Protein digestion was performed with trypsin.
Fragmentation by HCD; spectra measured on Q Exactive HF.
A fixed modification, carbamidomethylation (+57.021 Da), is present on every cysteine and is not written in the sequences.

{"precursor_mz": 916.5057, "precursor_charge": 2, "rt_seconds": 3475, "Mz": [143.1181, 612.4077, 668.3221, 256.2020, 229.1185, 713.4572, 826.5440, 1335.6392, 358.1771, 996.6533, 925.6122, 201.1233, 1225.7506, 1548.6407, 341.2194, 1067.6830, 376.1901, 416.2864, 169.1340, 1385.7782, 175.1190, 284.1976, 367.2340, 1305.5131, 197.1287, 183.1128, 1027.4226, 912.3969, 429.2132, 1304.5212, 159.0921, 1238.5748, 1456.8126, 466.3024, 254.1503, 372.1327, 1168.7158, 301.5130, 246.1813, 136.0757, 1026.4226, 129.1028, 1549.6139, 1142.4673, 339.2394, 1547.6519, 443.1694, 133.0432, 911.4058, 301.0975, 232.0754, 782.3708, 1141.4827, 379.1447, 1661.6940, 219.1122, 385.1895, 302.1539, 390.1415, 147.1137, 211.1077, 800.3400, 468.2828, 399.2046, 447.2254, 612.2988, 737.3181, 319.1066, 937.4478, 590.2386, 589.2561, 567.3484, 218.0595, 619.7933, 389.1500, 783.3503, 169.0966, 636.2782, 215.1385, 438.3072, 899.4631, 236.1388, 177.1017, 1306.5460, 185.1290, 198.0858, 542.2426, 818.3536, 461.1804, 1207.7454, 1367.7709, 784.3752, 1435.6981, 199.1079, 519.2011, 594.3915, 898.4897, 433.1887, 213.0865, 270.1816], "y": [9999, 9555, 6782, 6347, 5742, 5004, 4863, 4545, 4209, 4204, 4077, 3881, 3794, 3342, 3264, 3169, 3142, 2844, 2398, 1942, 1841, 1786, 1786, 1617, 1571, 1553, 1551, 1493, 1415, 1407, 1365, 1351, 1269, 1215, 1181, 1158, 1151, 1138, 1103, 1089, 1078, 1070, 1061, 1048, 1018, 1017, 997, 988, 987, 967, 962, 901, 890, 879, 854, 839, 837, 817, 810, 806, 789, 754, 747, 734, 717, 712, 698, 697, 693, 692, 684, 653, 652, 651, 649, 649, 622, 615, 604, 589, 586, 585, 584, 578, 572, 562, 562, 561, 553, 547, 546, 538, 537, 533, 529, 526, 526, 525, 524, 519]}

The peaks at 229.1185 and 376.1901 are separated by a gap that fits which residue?
Peak-to-peak difference 147.0716; matches phenylalanine (F), residue mass 147.0684.

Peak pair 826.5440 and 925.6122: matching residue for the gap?
Observed difference: 99.0682. Matching residue: valine (V). Residue mass: 99.0684.

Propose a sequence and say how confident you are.
EVFACGTAAVITPVGLVK (0.99)

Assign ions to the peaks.
y1	147.11
y2	246.18
y4	416.29
y6	612.41
y7	713.46
y8	826.54
y9	925.61
y10	996.65
y11	1067.68
y12	1168.72
y13	1225.75
y14	1385.78
y15	1456.81
b2	229.12
b3	376.19
b4	447.23
y1-H2O	129.10
y13-H2O	1207.75
y14-H2O	1367.77
b2-H2O	211.11
b3-H2O	358.18
b4-H2O	429.21
b8-H2O	818.35
a2	201.12
int(PVG)	254.15
int(VGL)	270.18
int(AVI)	284.20
int(CGT-H2O)	301.10
int(CGT)	319.11
int(PVGL)	367.23
int(FAC)	379.14
int(ACGT)	390.14
int(PVGLV)	466.30
immonium C(cam)	133.04

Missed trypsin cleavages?
None.